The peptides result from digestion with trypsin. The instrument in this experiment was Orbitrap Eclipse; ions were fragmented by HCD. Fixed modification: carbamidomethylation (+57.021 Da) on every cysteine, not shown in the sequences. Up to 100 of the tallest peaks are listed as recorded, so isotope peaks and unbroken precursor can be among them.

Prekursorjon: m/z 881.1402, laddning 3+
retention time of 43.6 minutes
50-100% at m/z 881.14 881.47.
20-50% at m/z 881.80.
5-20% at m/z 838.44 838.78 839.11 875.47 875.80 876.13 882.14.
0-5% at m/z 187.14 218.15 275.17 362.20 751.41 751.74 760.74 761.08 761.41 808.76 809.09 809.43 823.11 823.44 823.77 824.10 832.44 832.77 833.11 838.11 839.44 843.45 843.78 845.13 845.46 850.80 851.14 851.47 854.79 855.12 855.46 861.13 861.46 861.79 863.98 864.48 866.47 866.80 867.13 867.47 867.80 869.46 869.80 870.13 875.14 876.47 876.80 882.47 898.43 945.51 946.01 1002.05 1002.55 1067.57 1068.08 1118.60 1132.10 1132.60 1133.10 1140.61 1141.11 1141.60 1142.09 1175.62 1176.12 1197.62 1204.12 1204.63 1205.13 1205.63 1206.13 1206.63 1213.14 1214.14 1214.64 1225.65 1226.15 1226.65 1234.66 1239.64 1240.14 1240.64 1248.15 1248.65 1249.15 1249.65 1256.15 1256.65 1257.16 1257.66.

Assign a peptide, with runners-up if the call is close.
- LTGGLAVRRACYGVLRYIMESGAK | 0.99

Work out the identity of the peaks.
- 187.14: a2
- 218.15: y2
- 275.17: y3
- 362.20: y4
- 843.45: y23+++
- 843.78: y23+++ iso1
- 863.98: b16-NH3++
- 864.48: b16-NH3++ iso1
- 875.14: precursor-H2O+++
- 875.47: precursor-NH3+++
- 875.80: precursor-NH3+++ iso1
- 876.13: precursor-NH3+++ iso2
- 876.47: precursor-NH3+++ iso3
- 881.14: precursor+++
- 881.47: precursor+++ iso1
- 881.80: precursor+++ iso2
- 882.14: precursor+++ iso3
- 898.43: y8
- 945.51: b17-NH3++
- 946.01: b17-NH3++ iso1
- 1002.05: b18-NH3++
- 1002.55: b18-NH3++ iso1
- 1067.57: b19-NH3++
- 1068.08: b19-NH3++ iso1
- 1132.10: b20-NH3++
- 1132.60: b20-NH3++ iso1
- 1133.10: b20-NH3++ iso2
- 1140.61: b20++
- 1141.11: b20++ iso1
- 1175.62: b21-NH3++
- 1176.12: b21-NH3++ iso1
- 1204.12: b22-NH3++
- 1204.63: b22-NH3++ iso1
- 1205.13: b22-NH3++ iso2
- 1205.63: b22-NH3++ iso3
- 1239.64: b23-NH3++
- 1240.14: b23-NH3++ iso1
- 1240.64: b23-NH3++ iso2
- 1248.15: b23++
- 1248.65: b23++ iso1
- 1249.15: b23++ iso2
- 1249.65: b23++ iso3
- 1256.15: y23-NH3++
- 1256.65: y23-NH3++ iso1
- 1257.16: y23-NH3++ iso2
- 1257.66: y23-NH3++ iso3